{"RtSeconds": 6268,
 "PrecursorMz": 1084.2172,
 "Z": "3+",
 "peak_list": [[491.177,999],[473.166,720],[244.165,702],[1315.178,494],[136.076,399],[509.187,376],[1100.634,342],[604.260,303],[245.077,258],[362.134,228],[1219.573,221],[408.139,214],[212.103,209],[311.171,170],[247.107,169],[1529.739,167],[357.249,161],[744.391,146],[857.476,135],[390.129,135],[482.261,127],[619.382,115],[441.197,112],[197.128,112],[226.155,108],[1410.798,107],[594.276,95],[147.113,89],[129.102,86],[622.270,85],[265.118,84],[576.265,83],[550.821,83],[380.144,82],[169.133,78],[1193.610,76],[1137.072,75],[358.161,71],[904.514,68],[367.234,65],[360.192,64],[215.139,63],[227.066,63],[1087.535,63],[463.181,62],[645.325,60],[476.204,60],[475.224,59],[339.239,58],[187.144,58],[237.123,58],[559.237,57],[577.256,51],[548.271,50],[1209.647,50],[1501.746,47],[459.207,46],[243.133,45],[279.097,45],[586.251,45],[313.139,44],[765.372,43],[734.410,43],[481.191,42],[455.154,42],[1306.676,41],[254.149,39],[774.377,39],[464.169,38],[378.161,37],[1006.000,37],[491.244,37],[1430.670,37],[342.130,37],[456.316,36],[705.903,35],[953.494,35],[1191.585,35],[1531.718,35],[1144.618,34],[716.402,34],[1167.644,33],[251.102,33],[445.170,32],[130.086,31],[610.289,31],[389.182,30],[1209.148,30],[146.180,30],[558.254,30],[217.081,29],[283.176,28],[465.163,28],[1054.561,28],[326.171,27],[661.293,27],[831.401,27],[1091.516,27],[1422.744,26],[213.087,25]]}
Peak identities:
147.113	y1
244.165	y2
357.249	y3
456.316	y4
619.382	y5
734.410	y6
904.514	y8
1100.634	y10
550.821	y10^2
1410.798	y13
705.903	y13^2
1144.618	y20^2
1209.148	y21^2
1315.178	y23^2
245.077	b2
408.139	b3
509.187	b4
622.270	b5
129.102	y1-H2O
130.086	y1-NH3
226.155	y2-H2O
339.239	y3-H2O
716.402	y6-H2O
1306.676	y23-NH3^2
227.066	b2-H2O
390.129	b3-H2O
491.177	b4-H2O
604.260	b5-H2O
1531.718	b13-H2O
217.081	a2
380.144	a3
481.191	a4
594.276	a5
169.133	internal VP-CO
187.144	internal TI-CO
197.128	internal VP
212.103	internal PN
213.087	internal PD
215.139	internal TI
237.123	internal YT-CO
247.107	internal YT-H2O
251.102	internal DY-CO
254.149	internal PVG
265.118	internal YT
279.097	internal DY
311.171	internal PNV
326.171	internal IPD
342.130	internal PDE
367.234	internal PVGI
389.182	internal PYQ
482.261	internal PVGID
645.325	internal PVGIDY
661.293	internal PDEYR
774.377	internal PDEYRI
136.076	immonium Y
1209.647	y21^2 13C
Sequence: EDYTIPDEYRIGPYQPNVPVGIDYVIPK
Match probability: 0.99
Also possible: -
PTMs: none | Elemental formula: C151H224N34O46 | Monoisotopic mass: 3249.6234 Da | Precursor error: +2.0 ppm | Bonds covered: 15 of 27 | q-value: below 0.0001 | Taxon: Mus musculus | Precursor neutral mass: 3249.630 Da | Order not fixed by the main ion series: E1-D2, P6-D7, Y9-Q15, P16-V18, P19-V20, G21-I22

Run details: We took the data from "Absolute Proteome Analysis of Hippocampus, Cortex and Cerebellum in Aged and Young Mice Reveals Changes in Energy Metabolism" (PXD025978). The sample under study is from Mus musculus. For digestion, trypsin was used. The instrument was Q Exactive HF, and the fragmentation method was HCD.